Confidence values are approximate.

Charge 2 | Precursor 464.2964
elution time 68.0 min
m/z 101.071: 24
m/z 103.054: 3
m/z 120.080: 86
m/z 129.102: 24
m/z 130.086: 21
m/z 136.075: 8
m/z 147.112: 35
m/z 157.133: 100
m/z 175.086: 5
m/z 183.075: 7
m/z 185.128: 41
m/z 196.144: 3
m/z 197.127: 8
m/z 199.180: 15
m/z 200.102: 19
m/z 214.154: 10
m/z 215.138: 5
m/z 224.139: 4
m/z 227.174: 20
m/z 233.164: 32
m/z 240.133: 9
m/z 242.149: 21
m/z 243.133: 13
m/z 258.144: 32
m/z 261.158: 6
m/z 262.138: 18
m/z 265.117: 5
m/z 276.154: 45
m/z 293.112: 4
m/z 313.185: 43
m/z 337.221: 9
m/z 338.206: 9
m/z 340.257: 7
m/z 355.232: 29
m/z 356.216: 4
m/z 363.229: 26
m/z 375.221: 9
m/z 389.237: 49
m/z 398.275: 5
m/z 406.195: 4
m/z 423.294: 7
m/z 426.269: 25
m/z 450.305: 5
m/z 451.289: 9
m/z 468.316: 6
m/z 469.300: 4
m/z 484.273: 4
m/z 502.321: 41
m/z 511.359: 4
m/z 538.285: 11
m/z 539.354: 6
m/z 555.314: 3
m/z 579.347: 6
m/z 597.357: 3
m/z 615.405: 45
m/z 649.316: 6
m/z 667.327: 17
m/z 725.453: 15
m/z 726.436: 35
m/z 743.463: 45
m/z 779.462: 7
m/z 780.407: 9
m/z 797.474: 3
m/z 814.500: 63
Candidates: {"LAQLLIEK": "firm"}
Modifications: none; Chemical formula: C43H78N10O12; Monoisotopic mass: 926.5801 Da; Precursor mass error: -2.0 ppm; Measured neutral mass: 926.578 Da; Order not fixed by the main ion series: none
What each peak is:
- immonium Q, 101.071
- y1-H2O, 129.102
- y1-NH3, 130.086
- y1, 147.112
- a2, 157.133
- b2, 185.128
- LL-CO internal, 199.180
- AQ internal, 200.102
- QL-CO internal, 214.154
- IE-CO internal, 215.138
- LL internal, 227.174
- QL internal, 242.149
- IE internal, 243.133
- y2-H2O, 258.144
- y2, 276.154
- b3, 313.185
- LIE-H2O internal, 338.206
- LLI internal, 340.257
- QLL internal, 355.232
- LIE internal, 356.216
- y6-H2O^2, 363.229
- y3, 389.237
- a4, 398.275
- b4, 426.269
- QLLI internal, 468.316
- LLIE internal, 469.300
- y4, 502.321
- a5, 511.359
- b5, 539.354
- y5, 615.405
- y6-H2O, 725.453
- y6-NH3, 726.436
- y6, 743.463
- y7-NH3, 797.474
- y7, 814.500

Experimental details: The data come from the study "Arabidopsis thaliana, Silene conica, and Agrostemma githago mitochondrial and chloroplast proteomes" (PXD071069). The study asks how loss of mitochondrial tRNA and ribosomal protein genes has reshaped the mitochondrial translation machinery, by comparing proteomes of purified mitochondria, purified chloroplasts and total leaf tissue across flowering plants with different mitochondrial gene content. Two biological replicates were taken per species and sample type. This subset holds the Arabidopsis thaliana purified chloroplast replicates. The sample: organism: Arabidopsis thaliana; strain: Col-0; material: purified chloroplasts from rosette leaves; time: about 9 weeks after sowing; medium: potting mix, short day (10 h light); extract: PreOmics iST lysis, S-trap tryptic digest. Protease: trypsin. Run on Q Exactive HF, fragmented with HCD.